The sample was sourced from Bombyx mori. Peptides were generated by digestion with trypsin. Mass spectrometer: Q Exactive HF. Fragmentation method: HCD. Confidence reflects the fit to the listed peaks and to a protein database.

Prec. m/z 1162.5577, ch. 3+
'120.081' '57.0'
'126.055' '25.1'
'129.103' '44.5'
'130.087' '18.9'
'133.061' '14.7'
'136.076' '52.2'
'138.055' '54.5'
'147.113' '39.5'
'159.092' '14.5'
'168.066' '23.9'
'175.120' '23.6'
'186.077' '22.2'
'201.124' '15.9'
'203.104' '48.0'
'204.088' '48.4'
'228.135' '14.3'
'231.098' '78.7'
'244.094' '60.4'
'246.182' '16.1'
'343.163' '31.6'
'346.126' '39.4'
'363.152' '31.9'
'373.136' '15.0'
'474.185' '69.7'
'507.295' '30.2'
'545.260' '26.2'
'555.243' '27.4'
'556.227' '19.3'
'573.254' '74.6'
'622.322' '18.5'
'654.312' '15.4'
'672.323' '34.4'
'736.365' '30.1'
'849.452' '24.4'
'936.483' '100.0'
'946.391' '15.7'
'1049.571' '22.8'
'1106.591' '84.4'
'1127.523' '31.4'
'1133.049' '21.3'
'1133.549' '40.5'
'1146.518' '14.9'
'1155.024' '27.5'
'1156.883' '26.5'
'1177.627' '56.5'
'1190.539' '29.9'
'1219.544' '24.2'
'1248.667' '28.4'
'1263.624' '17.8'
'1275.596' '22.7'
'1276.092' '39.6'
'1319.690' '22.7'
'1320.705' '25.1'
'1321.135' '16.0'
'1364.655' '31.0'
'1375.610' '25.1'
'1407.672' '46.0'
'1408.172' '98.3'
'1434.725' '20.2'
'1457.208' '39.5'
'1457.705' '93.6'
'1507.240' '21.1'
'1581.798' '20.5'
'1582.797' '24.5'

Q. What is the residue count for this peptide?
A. Its length is 33 residues.

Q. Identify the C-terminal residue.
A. Lysine, i.e. K.

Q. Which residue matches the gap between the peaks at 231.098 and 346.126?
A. The peaks are 115.028 apart, matching aspartate (D) with residue mass 115.027.

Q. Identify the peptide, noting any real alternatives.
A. TEDQVVSSDFIGDSHSSIFDAAAGISLNDNFVK
Confidence: 0.99

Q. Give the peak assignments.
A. y8 at 936.483 | y27(2+) iso1 at 1408.172 | y28(2+) iso1 at 1457.705 | y10 at 1106.591 | b2 at 231.098 | b5 at 573.254 | b4 at 474.185 | int. DQ at 244.094 | imm. F at 120.081 | y11 at 1177.627 | a2 at 203.104 | y27(2+) at 1407.672 | y1-H2O at 129.103 | y22(2+) iso1 at 1133.549 | b25(2+) iso1 at 1276.092 | y1 at 147.113 | y28(2+) at 1457.208 | b3 at 346.126 | b6 at 672.323 | int. DQV at 343.163 | y4 at 507.295 | y6 at 736.365 | b23(2+) at 1190.539 | y12 at 1248.667 | b22(2+) at 1155.024 | b5-H2O at 555.243 | prec-NH3(3+) at 1156.883 | a5 at 545.260 | b13-H2O at 1375.610 | y15 iso1 at 1582.797 | y7 at 849.452 | y9 at 1049.571 | b25(2+) at 1275.596 | y13 at 1319.690 | y22(2+) at 1133.049 | y15 at 1581.798 | y14 at 1434.725 | b5-NH3 at 556.227 | y1-NH3 at 130.087 | y5 at 622.322 | y2 at 246.182 | int. SI at 201.124 | b6-H2O at 654.312 | int. EDQ at 373.136 | int. QV at 228.135

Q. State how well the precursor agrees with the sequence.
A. That is an error of +6.9 ppm, since the calculated m/z is 1162.5496.

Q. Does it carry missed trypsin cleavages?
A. Count: 0.